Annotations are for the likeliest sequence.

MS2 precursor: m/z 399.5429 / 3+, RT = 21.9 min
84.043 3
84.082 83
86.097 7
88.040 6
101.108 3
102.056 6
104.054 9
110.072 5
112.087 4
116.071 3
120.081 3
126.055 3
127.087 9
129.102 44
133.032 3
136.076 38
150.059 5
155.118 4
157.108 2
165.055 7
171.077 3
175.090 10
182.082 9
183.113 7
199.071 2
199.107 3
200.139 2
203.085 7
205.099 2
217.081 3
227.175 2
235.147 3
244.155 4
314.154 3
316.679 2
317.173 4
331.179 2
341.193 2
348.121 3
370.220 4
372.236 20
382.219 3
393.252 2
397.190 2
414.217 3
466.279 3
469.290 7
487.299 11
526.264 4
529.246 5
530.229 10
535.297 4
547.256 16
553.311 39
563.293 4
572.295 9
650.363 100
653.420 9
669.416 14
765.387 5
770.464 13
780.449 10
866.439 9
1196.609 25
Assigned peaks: y1 182.082, y3 466.279, y4 553.311, y5 650.363, y6 765.387, y7 866.439, b2 200.139, b3 331.179, b5 547.256, y4-H2O 535.297, y5-H2O(2+) 316.679, y5-NH3(2+) 317.173, b2-NH3 183.113, b3-NH3 314.154, b4-H2O 414.217, b5-H2O 529.246, b5-NH3 530.229, a1 101.108, p 1196.609, int. AM-CO 175.090, int. TD-H2O 199.071, int. AM 203.085, int. TD 217.081, int. PSR 341.193, int. MTD 348.121, int. SRK 372.236, int. PSRK 469.290, imm(K-NH3) 84.082, imm(D) 88.040, imm(M) 104.054, imm(R-NH3) 112.087, imm(Y) 136.076
Possible sequences: {"KAMTDPSRKY": "99%"}
Theoretical neutral mass: 1195.6019 Da
Share of listed intensity explained: 68%
Bond coverage: 7 of 9
Species: Homo sapiens
Order taken from the database: K1-A2, R8-K9

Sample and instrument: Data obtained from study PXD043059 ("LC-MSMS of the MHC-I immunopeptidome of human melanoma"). Derived from Homo sapiens. Protease treatment was omitted before the peptides were measured. The data come from orbitrap.